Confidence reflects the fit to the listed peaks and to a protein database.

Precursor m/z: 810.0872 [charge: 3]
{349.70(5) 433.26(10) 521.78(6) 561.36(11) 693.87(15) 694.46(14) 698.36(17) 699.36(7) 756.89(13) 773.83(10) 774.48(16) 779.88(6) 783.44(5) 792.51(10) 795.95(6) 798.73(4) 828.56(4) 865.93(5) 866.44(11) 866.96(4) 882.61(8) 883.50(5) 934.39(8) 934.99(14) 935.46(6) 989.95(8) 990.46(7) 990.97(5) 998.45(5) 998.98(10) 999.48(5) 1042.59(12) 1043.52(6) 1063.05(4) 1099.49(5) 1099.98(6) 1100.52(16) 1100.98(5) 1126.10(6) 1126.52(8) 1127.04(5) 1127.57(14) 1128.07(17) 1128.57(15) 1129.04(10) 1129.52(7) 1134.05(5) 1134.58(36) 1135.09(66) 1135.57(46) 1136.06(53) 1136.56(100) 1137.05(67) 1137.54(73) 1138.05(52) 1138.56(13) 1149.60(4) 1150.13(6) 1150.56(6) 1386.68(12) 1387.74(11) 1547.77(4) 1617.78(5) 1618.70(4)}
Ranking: {"(tmtpro)-QQHIAC(cam)PSC(cam)GTYNK(tmtpro)R": 0.90}
Precursor error: +0.0 ppm; Cleavages seen: 6 of 14; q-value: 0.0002; Neutral mass: 2427.240 Da
Peak assignments:
{349.70(5)[b(3)²⁺] 433.26(10)[b(1)] 521.78(6)[unknown] 561.36(11)[b(2)] 693.87(15)[y(9)²⁺ or b(9)²⁺] 694.46(14)[unknown] 698.36(17)[b(3)] 699.36(7)[b(3)+i] 756.89(13)[unknown] 773.83(10)[y(10)²⁺] 774.48(16)[unknown] 779.88(6)[unknown] 783.44(5)[a(4)] 792.51(10)[unknown] 795.95(6)[unknown] 798.73(4)[unknown] 828.56(4)[unknown] 865.93(5)[y(12)²⁺] 866.44(11)[unknown] 866.96(4)[unknown] 882.61(8)[b(5)] 883.50(5)[b(5)+i] 934.39(8)[y(13)²⁺] 934.99(14)[unknown] 935.46(6)[unknown] 989.95(8)[unknown] 990.46(7)[unknown] 990.97(5)[unknown] 998.45(5)[unknown] 998.98(10)[y(14)²⁺] 999.48(5)[unknown] 1042.59(12)[y(6) or b(6)] 1043.52(6)[unknown] 1063.05(4)[unknown] 1099.49(5)[unknown] 1099.98(6)[unknown] 1100.52(16)[unknown] 1100.98(5)[unknown] 1126.10(6)[unknown] 1126.52(8)[unknown] 1127.04(5)[unknown] 1127.57(14)[b(14)²⁺] 1128.07(17)[unknown] 1128.57(15)[unknown] 1129.04(10)[unknown] 1129.52(7)[unknown] 1134.05(5)[unknown] 1134.58(36)[unknown] 1135.09(66)[unknown] 1135.57(46)[unknown] 1136.06(53)[unknown] 1136.56(100)[unknown] 1137.05(67)[unknown] 1137.54(73)[unknown] 1138.05(52)[unknown] 1138.56(13)[unknown] 1149.60(4)[unknown] 1150.13(6)[unknown] 1150.56(6)[unknown] 1386.68(12)[y(9) or b(9)] 1387.74(11)[unknown] 1547.77(4)[unknown] 1617.78(5)[y(11)] 1618.70(4)[y(11)+i]}

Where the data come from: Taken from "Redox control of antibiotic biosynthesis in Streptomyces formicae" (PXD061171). The sample was sourced from Streptomyces formicae. The sample: material: whole-cell biomass; medium: SFM agar; time: 5 days growth. Proteolysis was carried out with trypsin. Precursors were fragmented using CID; instrument: Orbitrap Eclipse. Fragment masses are of low resolution, good to about 0.5 m/z.